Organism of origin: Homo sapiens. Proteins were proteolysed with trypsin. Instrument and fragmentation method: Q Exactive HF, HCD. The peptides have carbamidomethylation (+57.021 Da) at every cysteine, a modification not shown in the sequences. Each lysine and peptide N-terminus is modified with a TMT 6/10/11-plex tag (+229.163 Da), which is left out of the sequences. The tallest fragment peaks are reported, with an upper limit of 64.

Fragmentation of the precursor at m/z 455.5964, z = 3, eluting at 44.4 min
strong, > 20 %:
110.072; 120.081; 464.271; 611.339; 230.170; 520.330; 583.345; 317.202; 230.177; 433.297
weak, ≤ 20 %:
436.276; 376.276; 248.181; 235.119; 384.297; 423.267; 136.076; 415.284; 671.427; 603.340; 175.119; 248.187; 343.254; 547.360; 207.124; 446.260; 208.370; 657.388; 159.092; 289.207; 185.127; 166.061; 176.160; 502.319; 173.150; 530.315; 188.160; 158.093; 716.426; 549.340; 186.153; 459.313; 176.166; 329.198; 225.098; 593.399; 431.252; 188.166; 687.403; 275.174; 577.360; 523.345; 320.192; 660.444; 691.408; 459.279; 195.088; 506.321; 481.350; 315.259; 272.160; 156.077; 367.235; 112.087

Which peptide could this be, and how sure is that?
#1 SFFPHSGK, probability 0.99

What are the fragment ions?
110.072 immonium H, 120.081 immonium F, 207.124 int. PH-CO, 225.098 int. HS, 230.170 whole tag, 235.119 int. PH, 289.207 a1, 317.202 b1, 320.192 y4-H2O 2+, 329.198 y4 2+, 376.276 y1, 415.284 y2-H2O, 433.297 y2, 436.276 a2, 446.260 b2-H2O, 464.271 b2, 502.319 y3-H2O, 520.330 y3, 583.345 a3, 611.339 b3, 657.388 y4

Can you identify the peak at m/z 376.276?
The signal at m/z 376.276 is annotated y1: the last residue (K), charge 1+.

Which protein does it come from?
Uncharacterized protein C8orf76 (C8orf76, Q96K31), residues 203 to 210; the same sequence is also encoded elsewhere (other genes: 1).